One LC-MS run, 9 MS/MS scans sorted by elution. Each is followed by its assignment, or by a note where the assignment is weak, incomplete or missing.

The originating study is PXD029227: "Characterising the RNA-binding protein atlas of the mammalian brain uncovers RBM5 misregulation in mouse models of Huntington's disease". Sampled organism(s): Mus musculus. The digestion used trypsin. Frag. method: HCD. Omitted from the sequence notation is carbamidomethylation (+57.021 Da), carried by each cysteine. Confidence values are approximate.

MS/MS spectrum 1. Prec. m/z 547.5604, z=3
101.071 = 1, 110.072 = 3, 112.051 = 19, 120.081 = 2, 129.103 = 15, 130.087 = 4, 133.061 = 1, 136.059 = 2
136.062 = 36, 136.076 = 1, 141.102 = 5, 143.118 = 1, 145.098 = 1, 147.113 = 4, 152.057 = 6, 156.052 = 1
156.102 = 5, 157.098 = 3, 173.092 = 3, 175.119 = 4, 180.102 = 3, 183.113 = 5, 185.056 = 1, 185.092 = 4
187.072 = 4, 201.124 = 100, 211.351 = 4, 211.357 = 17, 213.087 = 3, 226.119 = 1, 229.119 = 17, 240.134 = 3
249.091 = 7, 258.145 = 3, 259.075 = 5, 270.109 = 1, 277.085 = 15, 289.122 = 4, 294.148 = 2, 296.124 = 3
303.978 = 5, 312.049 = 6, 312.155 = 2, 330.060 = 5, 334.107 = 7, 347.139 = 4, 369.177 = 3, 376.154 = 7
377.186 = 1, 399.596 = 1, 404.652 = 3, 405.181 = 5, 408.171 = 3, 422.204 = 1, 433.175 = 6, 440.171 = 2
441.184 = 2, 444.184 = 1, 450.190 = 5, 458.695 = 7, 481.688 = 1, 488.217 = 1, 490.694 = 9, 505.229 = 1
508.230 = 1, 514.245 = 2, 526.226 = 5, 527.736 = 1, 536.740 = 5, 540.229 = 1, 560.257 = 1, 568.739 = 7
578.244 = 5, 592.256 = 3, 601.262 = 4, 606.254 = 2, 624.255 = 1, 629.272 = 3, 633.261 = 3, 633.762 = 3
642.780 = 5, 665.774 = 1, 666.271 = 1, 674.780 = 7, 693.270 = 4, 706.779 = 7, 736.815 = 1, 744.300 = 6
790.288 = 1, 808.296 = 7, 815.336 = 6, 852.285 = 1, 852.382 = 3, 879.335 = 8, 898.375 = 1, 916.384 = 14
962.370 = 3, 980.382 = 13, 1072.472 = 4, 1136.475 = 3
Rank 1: DIM(+15.99)EGVTADDHMM(+31.99)K (prob. 55%); alternatively DIM(+15.99)EGVTADDHM(+31.99)MK (prob. 35%)
Positional isomers that this scan does not fully resolve.
Measured neutral mass: 1639.659 Da
Ions assigned (first sequence): 147.113 is y1, 441.184 is y3, 578.244 is y4, 693.270 is y5, 347.139 is y5²⁺, 808.296 is y6, 404.652 is y6²⁺, 879.335 is y7, 440.171 is y7²⁺, 980.382 is y8, 490.694 is y8²⁺, 540.229 is y9²⁺, 1136.475 is y10, 568.739 is y10²⁺, 633.261 is y11²⁺, 706.779 is y12²⁺, 229.119 is b2, 376.154 is b3, 666.271 is b12²⁺, 129.103 is y1-H2O, 130.087 is y1-NH3, 790.288 is y6-H2O, 962.370 is y8-H2O, 481.688 is y8-H2O²⁺, 624.255 is y11-H2O²⁺, 674.780 is y12-CH4SO²⁺, 312.155 is b3-CH4SO, 201.124 is a2, 526.226 is p-CH4SO³⁺, 240.134 is int. GVT-H2O, 258.145 is int. GVT, 334.107 is int. M(+15.99)EG, 433.175 is int. M(+15.99)EGV, 110.072 is imm(H), 633.762 is y11²⁺ isotope

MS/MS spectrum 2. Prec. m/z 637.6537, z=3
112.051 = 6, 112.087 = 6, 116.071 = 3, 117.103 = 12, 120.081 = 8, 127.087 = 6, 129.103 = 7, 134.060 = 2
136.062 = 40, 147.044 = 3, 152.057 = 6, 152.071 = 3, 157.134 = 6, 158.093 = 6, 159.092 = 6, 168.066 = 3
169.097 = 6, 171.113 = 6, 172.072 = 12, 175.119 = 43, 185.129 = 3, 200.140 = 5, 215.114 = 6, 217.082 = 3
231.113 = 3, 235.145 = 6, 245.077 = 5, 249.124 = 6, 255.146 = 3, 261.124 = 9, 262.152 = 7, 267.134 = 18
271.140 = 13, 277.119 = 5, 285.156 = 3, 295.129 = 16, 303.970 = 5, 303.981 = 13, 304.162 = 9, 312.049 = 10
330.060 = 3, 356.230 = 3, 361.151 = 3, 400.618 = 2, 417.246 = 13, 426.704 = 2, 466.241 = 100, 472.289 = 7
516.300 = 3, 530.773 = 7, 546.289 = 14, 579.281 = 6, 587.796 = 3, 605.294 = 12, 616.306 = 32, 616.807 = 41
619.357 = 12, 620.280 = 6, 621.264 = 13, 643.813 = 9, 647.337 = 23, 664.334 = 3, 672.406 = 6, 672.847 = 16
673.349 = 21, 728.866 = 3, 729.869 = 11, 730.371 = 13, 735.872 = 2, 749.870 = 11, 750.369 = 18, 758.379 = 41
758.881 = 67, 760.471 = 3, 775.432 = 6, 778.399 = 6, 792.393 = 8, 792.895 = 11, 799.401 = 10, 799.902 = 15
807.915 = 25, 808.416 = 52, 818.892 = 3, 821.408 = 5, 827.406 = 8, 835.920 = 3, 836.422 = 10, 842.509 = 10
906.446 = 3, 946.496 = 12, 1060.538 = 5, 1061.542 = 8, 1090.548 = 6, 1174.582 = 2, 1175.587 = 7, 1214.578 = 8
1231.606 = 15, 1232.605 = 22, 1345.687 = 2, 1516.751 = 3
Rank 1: TPNVGGPGGPQVEW(+31.99)TARR (prob. 35%)
Measured neutral mass: 1909.939 Da
Ions assigned: 175.119 is y1, 1174.582 is y9, 587.796 is y9²⁺, 1231.606 is y10, 616.306 is y10²⁺, 750.369 is y14²⁺, 799.902 is y15²⁺, 1061.542 is b12, 158.093 is y1-NH3, 466.241 is y7-H2O²⁺, 579.281 is y9-NH3²⁺, 1214.578 is y10-NH3, 605.294 is b7-H2O, 171.113 is a2, 285.156 is a3, 271.140 is int. NVG, 112.087 is imm(R-NH3), 159.092 is imm(W), 616.807 is y10²⁺ isotope, 1232.605 is y10 isotope

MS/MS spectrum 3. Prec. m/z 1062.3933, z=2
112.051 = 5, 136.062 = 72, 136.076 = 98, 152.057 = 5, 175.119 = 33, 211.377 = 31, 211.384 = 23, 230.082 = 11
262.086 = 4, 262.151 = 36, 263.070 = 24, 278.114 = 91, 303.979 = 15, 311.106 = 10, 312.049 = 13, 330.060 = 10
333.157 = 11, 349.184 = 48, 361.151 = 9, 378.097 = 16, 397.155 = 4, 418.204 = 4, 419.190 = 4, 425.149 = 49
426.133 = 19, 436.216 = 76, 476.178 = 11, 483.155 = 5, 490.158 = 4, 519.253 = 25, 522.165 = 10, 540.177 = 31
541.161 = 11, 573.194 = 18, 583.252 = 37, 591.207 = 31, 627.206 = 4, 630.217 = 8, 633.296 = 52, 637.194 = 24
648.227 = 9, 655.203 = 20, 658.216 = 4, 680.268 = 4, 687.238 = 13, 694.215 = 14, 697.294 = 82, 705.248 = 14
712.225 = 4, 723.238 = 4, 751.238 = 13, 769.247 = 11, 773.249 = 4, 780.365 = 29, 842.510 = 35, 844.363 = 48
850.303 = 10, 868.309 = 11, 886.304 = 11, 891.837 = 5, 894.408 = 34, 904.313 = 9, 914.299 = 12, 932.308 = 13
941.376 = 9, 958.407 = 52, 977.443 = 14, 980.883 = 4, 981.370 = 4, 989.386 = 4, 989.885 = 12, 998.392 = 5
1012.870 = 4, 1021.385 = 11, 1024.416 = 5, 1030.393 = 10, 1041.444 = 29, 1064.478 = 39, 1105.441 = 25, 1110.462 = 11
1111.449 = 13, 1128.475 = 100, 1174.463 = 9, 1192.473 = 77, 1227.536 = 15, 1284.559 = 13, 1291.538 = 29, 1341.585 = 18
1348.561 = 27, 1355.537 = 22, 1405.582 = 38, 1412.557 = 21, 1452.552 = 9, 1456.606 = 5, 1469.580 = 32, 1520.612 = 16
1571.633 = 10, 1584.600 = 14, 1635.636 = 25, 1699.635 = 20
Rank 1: GGYM(+15.99)DDGGYSM(+31.99)NFNMSSSR (prob. 75%); alternatively GGYM(+15.99)DDGGYSMNFNM(+31.99)SSSR (prob. 15%)
Positional isomers that this scan does not fully resolve.
Measured neutral mass: 2122.772 Da
Ions assigned (first sequence): 175.119 is y1, 262.151 is y2, 349.184 is y3, 436.216 is y4, 1105.441 is y9, 1192.473 is y10, 1355.537 is y11, 1412.557 is y12, 1469.580 is y13, 1584.600 is y14, 1699.635 is y15, 278.114 is b3, 425.149 is b4, 540.177 is b5, 655.203 is b6, 712.225 is b7, 769.247 is b8, 932.308 is b9, 418.204 is y4-H2O, 419.190 is y4-NH3, 1174.463 is y10-H2O, 1452.552 is y13-NH3, 361.151 is b4-CH4SO, 476.178 is b5-CH4SO, 522.165 is b5-H2O, 591.207 is b6-CH4SO, 637.194 is b6-H2O, 648.227 is b7-CH4SO, 694.215 is b7-H2O, 705.248 is b8-CH4SO, 751.238 is b8-H2O, 868.309 is b9-CH4SO, 914.299 is b9-H2O, 397.155 is a4, 627.206 is a6, 904.313 is a9, 1030.393 is p-CH4SO²⁺, 378.097 is int. M(+15.99)DD, 426.133 is int. YM(+15.99)D, 483.155 is int. GYM(+15.99)D, 541.161 is int. YM(+15.99)DD, 136.076 is imm(Y)

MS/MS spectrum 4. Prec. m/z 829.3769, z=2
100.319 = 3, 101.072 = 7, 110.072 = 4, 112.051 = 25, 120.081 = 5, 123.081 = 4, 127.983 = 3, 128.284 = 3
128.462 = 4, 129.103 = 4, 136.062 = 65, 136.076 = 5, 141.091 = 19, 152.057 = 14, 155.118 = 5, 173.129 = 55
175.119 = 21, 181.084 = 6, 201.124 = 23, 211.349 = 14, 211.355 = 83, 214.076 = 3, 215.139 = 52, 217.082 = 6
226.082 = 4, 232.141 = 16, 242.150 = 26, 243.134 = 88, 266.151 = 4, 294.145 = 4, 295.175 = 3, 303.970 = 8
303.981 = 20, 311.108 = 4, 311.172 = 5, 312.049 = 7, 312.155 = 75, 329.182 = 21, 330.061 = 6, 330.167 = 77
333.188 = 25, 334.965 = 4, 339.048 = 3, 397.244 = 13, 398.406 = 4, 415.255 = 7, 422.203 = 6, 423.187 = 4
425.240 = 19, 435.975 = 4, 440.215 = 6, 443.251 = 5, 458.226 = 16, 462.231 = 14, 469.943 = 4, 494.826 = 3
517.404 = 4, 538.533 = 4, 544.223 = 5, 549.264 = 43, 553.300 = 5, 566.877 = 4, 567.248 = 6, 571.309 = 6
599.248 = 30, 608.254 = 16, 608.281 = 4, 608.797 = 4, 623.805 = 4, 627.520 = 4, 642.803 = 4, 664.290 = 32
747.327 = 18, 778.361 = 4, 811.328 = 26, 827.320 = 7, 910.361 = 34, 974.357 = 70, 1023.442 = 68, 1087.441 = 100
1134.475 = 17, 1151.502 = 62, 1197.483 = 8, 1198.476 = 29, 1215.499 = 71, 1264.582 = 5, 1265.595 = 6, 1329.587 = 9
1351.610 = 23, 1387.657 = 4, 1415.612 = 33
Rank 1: IESIQLM(+31.99)M(+15.99)DSETGR (prob. 90%)
Monoisotopic mass: 1656.7335 Da; Error: +3.5 ppm; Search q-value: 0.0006; Measured neutral mass: 1656.739 Da
Ions assigned: 175.119 is y1, 232.141 is y2, 333.188 is y3, 462.231 is y4, 549.264 is y5, 664.290 is y6, 811.328 is y7, 974.357 is y8, 1087.441 is y9, 544.223 is y9²⁺, 1215.499 is y10, 608.254 is y10²⁺, 1415.612 is y12, 243.134 is b2, 330.167 is b3, 443.251 is b4, 571.309 is b5, 747.327 is y7-CH4SO, 910.361 is y8-CH4SO, 1023.442 is y9-CH4SO, 1151.502 is y10-CH4SO, 1197.483 is y10-H2O, 1198.476 is y10-NH3, 599.248 is y10-H2O²⁺, 1264.582 is y11-CH4SO, 1351.610 is y12-CH4SO, 312.155 is b3-H2O, 425.240 is b4-H2O, 553.300 is b5-H2O, 215.139 is a2, 415.255 is a4, 173.129 is int. SI-CO, 201.124 is int. SI, 217.082 is int. ES, 242.150 is int. IQ, 311.172 is int. SIQ-H2O, 329.182 is int. SIQ, 458.226 is int. ESIQ, 101.072 is imm(Q), 1265.595 is y11-CH4SO isotope

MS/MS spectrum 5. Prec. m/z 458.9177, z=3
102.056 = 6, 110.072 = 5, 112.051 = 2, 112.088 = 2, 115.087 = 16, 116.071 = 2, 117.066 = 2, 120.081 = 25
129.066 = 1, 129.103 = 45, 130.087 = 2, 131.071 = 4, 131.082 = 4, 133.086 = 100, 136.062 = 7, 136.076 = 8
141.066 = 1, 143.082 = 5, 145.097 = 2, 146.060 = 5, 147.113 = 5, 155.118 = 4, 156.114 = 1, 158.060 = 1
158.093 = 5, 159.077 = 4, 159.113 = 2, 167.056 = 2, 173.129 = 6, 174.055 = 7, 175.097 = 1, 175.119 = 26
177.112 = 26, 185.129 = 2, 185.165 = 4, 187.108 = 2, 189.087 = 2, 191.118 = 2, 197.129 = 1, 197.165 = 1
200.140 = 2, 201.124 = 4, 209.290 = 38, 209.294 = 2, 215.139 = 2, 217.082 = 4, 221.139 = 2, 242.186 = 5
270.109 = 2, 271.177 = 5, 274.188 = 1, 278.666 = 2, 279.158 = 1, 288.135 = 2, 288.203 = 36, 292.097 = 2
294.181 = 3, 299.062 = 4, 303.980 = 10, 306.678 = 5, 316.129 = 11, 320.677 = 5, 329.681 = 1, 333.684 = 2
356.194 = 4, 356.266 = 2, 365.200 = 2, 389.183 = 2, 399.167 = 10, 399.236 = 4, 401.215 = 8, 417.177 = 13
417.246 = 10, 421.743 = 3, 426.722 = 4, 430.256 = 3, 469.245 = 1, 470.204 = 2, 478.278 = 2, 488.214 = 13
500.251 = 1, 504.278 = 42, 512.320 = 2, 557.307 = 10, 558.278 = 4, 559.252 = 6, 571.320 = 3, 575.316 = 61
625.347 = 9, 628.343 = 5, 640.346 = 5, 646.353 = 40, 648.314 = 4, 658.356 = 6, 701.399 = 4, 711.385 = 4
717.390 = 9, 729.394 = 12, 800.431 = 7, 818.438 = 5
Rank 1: KIPW(+31.99)TAAASELR (prob. 90%)
Monoisotopic mass: 1373.7303 Da; Error: +0.7 ppm; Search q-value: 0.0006; Measured neutral mass: 1373.731 Da
Ions assigned: 175.119 is y1, 288.203 is y2, 417.246 is y3, 504.278 is y4, 575.316 is y5, 646.353 is y6, 717.390 is y7, 818.438 is y8, 242.186 is b2, 557.307 is b4, 279.158 is b4²⁺, 658.356 is b5, 329.681 is b5²⁺, 729.394 is b6, 365.200 is b6²⁺, 800.431 is b7, 158.093 is y1-NH3, 271.177 is y2-NH3, 399.236 is y3-H2O, 628.343 is y6-H2O, 640.346 is b5-H2O, 320.677 is b5-H2O²⁺, 711.385 is b6-H2O, 356.194 is b6-H2O²⁺, 701.399 is a6, 399.167 is int. PW(+31.99)T-H2O, 417.177 is int. PW(+31.99)T, 488.214 is int. PW(+31.99)TA, 559.252 is int. PW(+31.99)TAA, 102.056 is imm(E), 112.088 is imm(R-NH3)

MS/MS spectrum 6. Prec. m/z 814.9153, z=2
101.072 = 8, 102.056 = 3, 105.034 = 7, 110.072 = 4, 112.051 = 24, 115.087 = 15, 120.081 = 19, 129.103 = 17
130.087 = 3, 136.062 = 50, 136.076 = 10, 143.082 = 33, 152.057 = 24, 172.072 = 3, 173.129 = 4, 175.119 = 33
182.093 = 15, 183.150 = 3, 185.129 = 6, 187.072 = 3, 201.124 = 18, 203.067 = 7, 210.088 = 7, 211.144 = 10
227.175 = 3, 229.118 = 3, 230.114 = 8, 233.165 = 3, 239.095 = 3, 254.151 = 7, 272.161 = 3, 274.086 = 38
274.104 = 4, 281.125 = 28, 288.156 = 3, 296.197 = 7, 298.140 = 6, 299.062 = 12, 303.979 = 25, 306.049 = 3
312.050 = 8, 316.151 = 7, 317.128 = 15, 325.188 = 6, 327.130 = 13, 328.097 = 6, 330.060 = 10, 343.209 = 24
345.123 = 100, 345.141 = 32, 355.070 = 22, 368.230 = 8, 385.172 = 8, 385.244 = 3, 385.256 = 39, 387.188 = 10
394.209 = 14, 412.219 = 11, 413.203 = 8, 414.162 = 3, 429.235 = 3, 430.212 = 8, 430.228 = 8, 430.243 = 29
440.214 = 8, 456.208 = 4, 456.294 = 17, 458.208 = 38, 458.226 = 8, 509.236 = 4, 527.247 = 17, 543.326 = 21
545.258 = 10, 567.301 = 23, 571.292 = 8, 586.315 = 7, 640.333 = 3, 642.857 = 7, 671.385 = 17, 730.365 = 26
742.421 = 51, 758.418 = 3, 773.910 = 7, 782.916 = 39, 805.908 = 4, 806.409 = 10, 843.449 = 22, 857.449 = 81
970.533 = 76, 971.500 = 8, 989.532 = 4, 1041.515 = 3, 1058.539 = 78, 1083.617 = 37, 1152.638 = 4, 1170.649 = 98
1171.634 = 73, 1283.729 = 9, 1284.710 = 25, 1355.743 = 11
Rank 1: (+27.99)-NMALLSQLYHSPAR (prob. 85%)
Monoisotopic mass: 1627.8141 Da; Error: +1.2 ppm; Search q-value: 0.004; Measured neutral mass: 1627.816 Da
Ions assigned: 175.119 is y1, 343.209 is y3, 430.243 is y4, 567.301 is y5, 730.365 is y6, 843.449 is y7, 971.500 is y8, 1058.539 is y9, 1171.634 is y10, 586.315 is y10²⁺, 1284.710 is y11, 642.857 is y11²⁺, 1355.743 is y12, 274.086 is b2, 345.123 is b3, 458.208 is b4, 571.292 is b5, 1041.515 is y9-NH3, 328.097 is b3-NH3, 317.128 is a3, 430.212 is a4, 805.908 is p-H2O²⁺, 806.409 is p-NH3²⁺, 385.244 is int. ALLS, 101.072 is imm(Q), 110.072 is imm(H), 136.076 is imm(Y)

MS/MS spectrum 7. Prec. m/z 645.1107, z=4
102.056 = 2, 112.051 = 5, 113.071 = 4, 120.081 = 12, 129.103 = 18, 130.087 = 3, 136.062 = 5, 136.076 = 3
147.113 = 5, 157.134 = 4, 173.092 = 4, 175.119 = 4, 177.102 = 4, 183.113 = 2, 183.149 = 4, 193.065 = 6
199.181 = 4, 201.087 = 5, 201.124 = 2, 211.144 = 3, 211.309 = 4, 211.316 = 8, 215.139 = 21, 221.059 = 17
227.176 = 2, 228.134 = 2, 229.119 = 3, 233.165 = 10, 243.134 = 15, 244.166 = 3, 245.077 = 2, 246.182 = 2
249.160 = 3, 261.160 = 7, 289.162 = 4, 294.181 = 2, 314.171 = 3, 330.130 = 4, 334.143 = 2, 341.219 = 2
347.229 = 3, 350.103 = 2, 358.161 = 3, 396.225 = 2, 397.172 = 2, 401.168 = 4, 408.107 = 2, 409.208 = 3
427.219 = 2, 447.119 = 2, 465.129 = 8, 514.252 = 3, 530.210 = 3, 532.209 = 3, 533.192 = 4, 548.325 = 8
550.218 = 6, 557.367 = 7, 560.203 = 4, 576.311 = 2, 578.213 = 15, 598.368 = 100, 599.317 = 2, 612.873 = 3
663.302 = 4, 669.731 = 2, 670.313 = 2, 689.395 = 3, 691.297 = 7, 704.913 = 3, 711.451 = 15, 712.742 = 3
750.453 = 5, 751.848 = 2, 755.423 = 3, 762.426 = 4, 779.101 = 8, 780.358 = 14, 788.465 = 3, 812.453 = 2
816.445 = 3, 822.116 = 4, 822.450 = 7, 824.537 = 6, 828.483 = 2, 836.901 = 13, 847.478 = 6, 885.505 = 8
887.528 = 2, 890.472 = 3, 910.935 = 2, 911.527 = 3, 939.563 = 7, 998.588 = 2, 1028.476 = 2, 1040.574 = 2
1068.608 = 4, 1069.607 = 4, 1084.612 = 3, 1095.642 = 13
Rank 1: IEAEEAIKGLN(+0.98)GQKPLGAAEPITVK (prob. 98%)
Monoisotopic mass: 2576.4061 Da; Error: +2.9 ppm; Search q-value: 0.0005; Measured neutral mass: 2576.414 Da
Ions assigned: 147.113 is y1, 246.182 is y2, 347.229 is y3, 557.367 is y5, 828.483 is y8, 885.505 is y9, 998.588 is y10, 1095.642 is y11, 548.325 is y11²⁺, 704.913 is y14²⁺, 762.426 is y15²⁺, 847.478 is y17²⁺, 911.527 is y18²⁺, 755.423 is y22³⁺, 779.101 is y23³⁺, 822.116 is y24³⁺, 243.134 is b2, 314.171 is b3, 129.103 is y1-H2O, 130.087 is y1-NH3, 215.139 is a2, 330.130 is int. EAE, 401.168 is int. AEEA, 102.056 is imm(E), 822.450 is y24³⁺ isotope

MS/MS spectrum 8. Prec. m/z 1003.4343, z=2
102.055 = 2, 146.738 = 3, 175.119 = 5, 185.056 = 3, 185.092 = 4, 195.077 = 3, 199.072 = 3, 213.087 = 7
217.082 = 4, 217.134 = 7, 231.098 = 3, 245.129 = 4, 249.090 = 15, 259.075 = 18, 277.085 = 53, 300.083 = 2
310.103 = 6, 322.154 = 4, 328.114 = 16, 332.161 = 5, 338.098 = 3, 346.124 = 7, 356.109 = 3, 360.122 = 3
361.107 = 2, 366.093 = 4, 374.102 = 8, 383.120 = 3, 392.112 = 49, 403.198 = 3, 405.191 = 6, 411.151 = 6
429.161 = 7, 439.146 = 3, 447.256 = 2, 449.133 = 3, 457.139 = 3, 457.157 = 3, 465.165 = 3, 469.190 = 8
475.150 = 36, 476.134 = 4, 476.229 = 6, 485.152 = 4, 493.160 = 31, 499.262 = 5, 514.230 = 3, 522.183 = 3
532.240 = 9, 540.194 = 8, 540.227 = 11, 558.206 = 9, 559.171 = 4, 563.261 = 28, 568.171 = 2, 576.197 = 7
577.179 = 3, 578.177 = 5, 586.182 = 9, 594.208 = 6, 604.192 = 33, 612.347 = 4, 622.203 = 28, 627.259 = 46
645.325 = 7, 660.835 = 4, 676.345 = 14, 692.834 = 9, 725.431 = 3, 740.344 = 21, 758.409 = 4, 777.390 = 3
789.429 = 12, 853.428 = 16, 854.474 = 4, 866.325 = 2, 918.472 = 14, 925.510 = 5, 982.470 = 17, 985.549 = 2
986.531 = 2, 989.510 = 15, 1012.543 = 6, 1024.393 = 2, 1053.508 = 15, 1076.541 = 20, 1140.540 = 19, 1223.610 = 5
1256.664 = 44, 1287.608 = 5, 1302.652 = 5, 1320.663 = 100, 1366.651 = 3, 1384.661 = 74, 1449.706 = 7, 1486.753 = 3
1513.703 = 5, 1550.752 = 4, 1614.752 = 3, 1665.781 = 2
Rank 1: M(+15.99)EDTEPFSAELLSAM(+31.99)MR (prob. 45%); alternatively M(+15.99)EDTEPFSAELLSAMM(+31.99)R (prob. 45%)
Positional isomers that this scan does not fully resolve.
Measured neutral mass: 2004.854 Da
Ions assigned (first sequence): 175.119 is y1, 469.190 is y3, 540.227 is y4, 627.259 is y5, 740.344 is y6, 853.428 is y7, 982.470 is y8, 1053.508 is y9, 1140.540 is y10, 1287.608 is y11, 1384.661 is y12, 692.834 is y12²⁺, 1513.703 is y13, 1614.752 is y14, 277.085 is b2, 392.112 is b3, 493.160 is b4, 622.203 is b5, 866.325 is b7, 1024.393 is b9, 1366.651 is y12-H2O, 213.087 is b2-CH4SO, 259.075 is b2-H2O, 328.114 is b3-CH4SO, 374.102 is b3-H2O, 429.161 is b4-CH4SO, 475.150 is b4-H2O, 558.206 is b5-CH4SO, 604.192 is b5-H2O, 249.090 is a2, 465.165 is a4, 594.208 is a5, 199.072 is int. DT-H2O, 217.082 is int. DT, 217.134 is int. PF-CO, 231.098 is int. TE, 245.129 is int. PF, 332.161 is int. PFS, 346.124 is int. EDT, 403.198 is int. PFSA, 532.240 is int. PFSAE, 645.325 is int. PFSAEL, 102.055 is imm(E)

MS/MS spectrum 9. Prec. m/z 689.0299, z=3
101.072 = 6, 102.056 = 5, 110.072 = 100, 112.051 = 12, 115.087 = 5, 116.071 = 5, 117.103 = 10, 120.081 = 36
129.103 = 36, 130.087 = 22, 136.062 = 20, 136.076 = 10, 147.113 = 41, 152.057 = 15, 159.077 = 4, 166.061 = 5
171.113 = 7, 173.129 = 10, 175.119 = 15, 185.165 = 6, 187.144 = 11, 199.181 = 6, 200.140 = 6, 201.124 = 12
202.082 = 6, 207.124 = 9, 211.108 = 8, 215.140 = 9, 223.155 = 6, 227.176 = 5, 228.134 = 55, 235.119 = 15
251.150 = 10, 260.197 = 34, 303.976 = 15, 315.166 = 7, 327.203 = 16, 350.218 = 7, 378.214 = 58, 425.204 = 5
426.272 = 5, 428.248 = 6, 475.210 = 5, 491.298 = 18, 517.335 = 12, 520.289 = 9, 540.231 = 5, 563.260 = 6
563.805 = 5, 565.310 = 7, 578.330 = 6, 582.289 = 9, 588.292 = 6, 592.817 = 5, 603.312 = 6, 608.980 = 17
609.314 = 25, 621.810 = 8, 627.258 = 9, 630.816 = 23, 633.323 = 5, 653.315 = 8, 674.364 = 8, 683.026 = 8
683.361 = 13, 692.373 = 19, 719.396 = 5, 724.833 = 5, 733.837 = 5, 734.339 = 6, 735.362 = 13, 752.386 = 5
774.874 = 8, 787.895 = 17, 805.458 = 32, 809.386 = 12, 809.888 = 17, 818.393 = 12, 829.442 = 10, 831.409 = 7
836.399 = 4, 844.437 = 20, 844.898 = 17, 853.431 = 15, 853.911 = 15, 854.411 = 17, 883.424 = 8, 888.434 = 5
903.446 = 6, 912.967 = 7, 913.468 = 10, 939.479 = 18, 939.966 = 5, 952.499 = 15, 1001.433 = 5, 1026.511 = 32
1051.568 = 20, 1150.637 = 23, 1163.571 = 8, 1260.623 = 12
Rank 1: (+27.99)-VIHLSNLPHSGYSDSAVLK (prob. 85%)
Monoisotopic mass: 2064.0640 Da; Error: +1.9 ppm; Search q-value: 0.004; Measured neutral mass: 2064.068 Da
Ions assigned: 147.113 is y1, 260.197 is y2, 517.335 is y5, 719.396 is y7, 939.479 is y9, 1026.511 is y10, 1163.571 is y11, 582.289 is y11²⁺, 1260.623 is y12, 630.816 is y12²⁺, 787.895 is y15²⁺, 844.437 is y16²⁺, 912.967 is y17²⁺, 608.980 is y17³⁺, 378.214 is b3, 491.298 is b4, 578.330 is b5, 692.373 is b6, 805.458 is b7, 520.289 is b9²⁺, 563.805 is b10²⁺, 774.874 is b14²⁺, 818.393 is b15²⁺, 853.911 is b16²⁺, 903.446 is b17²⁺, 129.103 is y1-H2O, 130.087 is y1-NH3, 621.810 is y12-H2O²⁺, 674.364 is b6-H2O, 809.386 is b15-H2O²⁺, 844.898 is b16-H2O²⁺, 350.218 is a3, 683.026 is p-H2O³⁺, 683.361 is p-NH3³⁺, 159.077 is int. SA, 171.113 is int. AV, 173.129 is int. LS-CO, 200.140 is int. NL-CO, 201.124 is int. LS, 202.082 is int. SN, 207.124 is int. PH-CO, 223.155 is int. IH-CO, 228.134 is int. NL, 235.119 is int. PH, 251.150 is int. IH, 315.166 is int. LSN, 428.248 is int. LSNL, 110.072 is imm(H), 136.076 is imm(Y), 609.314 is y17³⁺ isotope, 809.888 is b15-H2O²⁺ isotope, 854.411 is b16²⁺ isotope, 913.468 is y17²⁺ isotope